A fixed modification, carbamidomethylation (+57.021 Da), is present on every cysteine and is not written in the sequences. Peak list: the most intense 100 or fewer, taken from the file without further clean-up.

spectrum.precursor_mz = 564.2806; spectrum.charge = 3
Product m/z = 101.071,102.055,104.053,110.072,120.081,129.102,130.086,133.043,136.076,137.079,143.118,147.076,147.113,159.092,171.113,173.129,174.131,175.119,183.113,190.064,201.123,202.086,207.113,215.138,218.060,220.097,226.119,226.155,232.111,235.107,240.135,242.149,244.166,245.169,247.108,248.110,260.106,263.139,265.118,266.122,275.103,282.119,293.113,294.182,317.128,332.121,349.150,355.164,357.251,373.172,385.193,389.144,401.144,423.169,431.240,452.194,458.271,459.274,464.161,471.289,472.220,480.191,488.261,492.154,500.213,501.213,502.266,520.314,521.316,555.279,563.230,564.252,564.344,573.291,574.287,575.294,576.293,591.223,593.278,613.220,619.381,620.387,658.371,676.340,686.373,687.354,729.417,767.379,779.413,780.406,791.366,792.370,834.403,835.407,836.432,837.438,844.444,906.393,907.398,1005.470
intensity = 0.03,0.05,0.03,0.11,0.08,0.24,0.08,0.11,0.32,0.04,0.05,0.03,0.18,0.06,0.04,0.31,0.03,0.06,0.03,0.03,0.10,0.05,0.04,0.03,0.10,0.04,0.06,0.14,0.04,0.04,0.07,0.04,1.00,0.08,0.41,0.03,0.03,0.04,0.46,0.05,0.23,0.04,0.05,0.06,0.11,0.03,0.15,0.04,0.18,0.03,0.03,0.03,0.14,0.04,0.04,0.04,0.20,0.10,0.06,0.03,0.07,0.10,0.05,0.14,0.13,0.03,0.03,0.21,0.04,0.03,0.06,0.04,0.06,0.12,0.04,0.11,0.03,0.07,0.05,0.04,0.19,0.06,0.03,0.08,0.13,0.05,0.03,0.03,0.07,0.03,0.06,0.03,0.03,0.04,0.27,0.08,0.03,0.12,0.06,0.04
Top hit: SLEKDIVDDTSGHFK, probability 0.99
Elemental formula: C73H115N19O27 | Monoisotopic mass: 1689.8210 Da | Intensity explained: 24% | Bond coverage: 11 of 14 | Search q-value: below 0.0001 | Order not fixed by the main ion series: S1-L2, E3-D5
Matched peaks: y1 = 147.113; y2 = 294.182; y3 = 431.240; y4 = 488.261; y5 = 575.294; y6 = 676.340; y7 = 791.366; y8 = 906.393; y9 = 1005.470; b2 = 201.123; b5 = 573.291; b6 = 686.373; y1-H2O = 129.102; y1-NH3 = 130.086; b2-H2O = 183.113; b5-H2O = 555.279; a2 = 173.129; internal SGH = 282.119; internal EKD-H2O = 355.164; internal EKD = 373.172; Imm-E = 102.055; Imm-H = 110.072; Imm-F = 120.081; a2 isotope = 174.131; y5 isotope = 576.293; y7 isotope = 792.370; y8 isotope = 907.398

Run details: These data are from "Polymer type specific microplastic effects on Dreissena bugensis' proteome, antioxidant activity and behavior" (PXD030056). The sample originates from Dreissena rostriformis bugensis. Sample conditions: material: digestive gland. Proteins were digested with trypsin. Acquired on Q Exactive HF-X.